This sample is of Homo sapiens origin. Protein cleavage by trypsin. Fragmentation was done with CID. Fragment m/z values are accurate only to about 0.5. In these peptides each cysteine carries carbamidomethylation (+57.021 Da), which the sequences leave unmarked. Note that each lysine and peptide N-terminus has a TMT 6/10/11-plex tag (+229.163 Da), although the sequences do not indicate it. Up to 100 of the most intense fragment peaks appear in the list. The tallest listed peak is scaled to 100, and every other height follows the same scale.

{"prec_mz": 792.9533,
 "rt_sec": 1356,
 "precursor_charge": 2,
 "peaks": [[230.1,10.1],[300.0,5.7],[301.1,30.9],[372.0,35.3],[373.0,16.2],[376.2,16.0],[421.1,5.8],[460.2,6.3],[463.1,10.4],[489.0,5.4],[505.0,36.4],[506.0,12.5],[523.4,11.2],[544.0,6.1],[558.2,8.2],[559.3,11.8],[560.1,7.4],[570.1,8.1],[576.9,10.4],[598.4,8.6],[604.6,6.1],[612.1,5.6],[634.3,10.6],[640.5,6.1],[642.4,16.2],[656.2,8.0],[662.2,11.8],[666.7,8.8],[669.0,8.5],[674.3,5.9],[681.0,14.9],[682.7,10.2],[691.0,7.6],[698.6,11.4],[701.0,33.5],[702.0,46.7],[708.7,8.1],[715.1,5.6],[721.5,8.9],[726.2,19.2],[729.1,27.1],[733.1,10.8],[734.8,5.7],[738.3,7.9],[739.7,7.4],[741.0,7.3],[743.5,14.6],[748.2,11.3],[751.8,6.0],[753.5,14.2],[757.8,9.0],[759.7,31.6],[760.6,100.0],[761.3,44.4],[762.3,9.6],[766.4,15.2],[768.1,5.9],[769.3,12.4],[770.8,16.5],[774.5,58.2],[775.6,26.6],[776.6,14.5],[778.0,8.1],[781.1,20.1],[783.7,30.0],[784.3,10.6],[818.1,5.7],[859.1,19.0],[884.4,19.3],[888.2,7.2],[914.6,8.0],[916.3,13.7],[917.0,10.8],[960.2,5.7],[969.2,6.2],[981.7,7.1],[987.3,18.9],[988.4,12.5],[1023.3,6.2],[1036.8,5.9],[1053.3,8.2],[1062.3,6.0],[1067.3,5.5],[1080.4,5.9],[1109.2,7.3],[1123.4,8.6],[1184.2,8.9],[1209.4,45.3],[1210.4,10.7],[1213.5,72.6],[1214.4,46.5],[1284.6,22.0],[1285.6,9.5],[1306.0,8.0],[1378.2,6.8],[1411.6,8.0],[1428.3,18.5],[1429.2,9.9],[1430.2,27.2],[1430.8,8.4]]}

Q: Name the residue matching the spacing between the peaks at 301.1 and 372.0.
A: Spacing 70.9 -> alanine (A), residue mass 71.0.

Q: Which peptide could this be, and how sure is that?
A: AAPEAGASPVEK
Confidence: 0.99

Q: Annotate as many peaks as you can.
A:
  301.1 b1
  372.0 b2
  376.2 y1
  421.1 y6-H2O 2+
  505.0 y2
  506.0 y2 isotope
  570.1 a4
  726.2 b6
  769.3 a7
  783.7 parent-H2O 2+
  884.4 b8
  916.3 y7
  987.3 y8
  988.4 y8 isotope
  1080.4 b10
  1209.4 b11
  1210.4 b11 isotope
  1213.5 y10
  1214.4 y10 isotope
  1284.6 y11
  1285.6 y11 isotope

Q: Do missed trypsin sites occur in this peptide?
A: It has none.

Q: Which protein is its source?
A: Myristoylated alanine-rich C-kinase substrate (MARCKS, P29966), residues 94 to 105.

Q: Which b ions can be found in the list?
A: b1, b2, b6, b8, b10 and b11.

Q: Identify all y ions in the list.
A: y1, y2, y7, y8, y10 and y11.